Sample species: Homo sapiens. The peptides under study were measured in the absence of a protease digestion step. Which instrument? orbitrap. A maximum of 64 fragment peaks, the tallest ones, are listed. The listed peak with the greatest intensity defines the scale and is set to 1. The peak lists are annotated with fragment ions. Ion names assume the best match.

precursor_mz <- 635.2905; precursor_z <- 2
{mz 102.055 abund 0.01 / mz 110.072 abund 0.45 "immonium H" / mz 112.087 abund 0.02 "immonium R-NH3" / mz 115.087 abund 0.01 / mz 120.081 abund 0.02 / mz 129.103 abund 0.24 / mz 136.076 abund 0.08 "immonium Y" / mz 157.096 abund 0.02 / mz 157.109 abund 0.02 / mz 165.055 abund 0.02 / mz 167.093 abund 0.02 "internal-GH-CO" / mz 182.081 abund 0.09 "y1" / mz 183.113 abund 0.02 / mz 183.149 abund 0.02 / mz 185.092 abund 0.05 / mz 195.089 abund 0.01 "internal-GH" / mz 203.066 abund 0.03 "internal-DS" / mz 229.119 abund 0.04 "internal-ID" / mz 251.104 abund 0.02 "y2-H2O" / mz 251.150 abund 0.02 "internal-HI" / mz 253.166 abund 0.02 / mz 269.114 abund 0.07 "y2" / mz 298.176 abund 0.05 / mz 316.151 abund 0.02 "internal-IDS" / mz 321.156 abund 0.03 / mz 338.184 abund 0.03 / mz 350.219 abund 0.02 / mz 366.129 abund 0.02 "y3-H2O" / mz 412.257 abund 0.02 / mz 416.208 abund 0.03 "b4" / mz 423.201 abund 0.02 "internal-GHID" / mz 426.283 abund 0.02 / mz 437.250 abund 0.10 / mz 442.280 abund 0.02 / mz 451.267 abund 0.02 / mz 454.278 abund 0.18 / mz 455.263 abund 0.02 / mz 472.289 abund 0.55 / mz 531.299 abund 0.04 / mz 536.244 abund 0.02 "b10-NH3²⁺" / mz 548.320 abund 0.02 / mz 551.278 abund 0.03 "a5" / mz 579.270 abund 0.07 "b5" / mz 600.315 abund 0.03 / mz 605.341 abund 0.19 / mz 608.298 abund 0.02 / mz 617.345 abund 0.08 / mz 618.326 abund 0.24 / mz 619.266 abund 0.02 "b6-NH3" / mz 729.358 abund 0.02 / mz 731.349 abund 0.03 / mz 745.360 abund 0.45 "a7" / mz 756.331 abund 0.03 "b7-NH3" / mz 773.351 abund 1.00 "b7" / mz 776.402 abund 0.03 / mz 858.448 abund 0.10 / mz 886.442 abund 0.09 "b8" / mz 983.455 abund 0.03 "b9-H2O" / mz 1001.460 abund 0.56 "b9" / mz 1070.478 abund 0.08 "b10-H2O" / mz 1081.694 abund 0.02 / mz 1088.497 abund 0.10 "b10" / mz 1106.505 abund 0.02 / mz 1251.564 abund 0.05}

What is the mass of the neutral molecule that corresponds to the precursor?
1268.566 Da [(m/z − 1.00728) × 2].

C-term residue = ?
Y (tyrosine).

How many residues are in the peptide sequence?
Its length is 11 residues.

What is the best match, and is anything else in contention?
RGMAYGHIDSY (99%)

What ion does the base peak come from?
At m/z 773.351 the ion is b7, which denotes the first 7 residues (RGMAYGH), charge 1+.

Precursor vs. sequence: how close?
The computed m/z is 635.2877; the error is therefore +4.4 ppm.